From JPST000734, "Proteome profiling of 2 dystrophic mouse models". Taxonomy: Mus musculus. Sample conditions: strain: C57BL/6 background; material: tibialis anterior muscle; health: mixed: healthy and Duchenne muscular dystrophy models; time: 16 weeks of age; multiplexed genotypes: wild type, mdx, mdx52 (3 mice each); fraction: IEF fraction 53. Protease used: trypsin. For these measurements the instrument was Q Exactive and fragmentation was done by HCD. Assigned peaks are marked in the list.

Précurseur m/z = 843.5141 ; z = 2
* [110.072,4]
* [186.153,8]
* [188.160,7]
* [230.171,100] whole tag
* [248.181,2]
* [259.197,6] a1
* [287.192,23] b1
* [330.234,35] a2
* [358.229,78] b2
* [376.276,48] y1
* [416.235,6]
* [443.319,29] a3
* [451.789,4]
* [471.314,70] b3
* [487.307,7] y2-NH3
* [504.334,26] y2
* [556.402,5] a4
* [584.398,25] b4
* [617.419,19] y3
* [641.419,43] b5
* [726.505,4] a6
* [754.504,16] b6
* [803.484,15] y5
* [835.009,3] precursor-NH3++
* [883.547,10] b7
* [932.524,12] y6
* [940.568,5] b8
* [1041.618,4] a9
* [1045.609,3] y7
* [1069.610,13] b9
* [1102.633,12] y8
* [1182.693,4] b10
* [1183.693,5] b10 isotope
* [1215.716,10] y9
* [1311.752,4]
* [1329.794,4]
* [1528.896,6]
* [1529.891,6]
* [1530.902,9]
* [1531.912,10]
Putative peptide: [TMT6plex]-GAILGIQ[Deamidated]GEIQK[TMT6plex]
Assignment confidence: 99%
Competing matches: none close
From protein: Alpha-actinin-3 (Actn3, O88990); Protein positions: 579-590; Species: Mus musculus; Precursor neutral mass: 1685.014 Da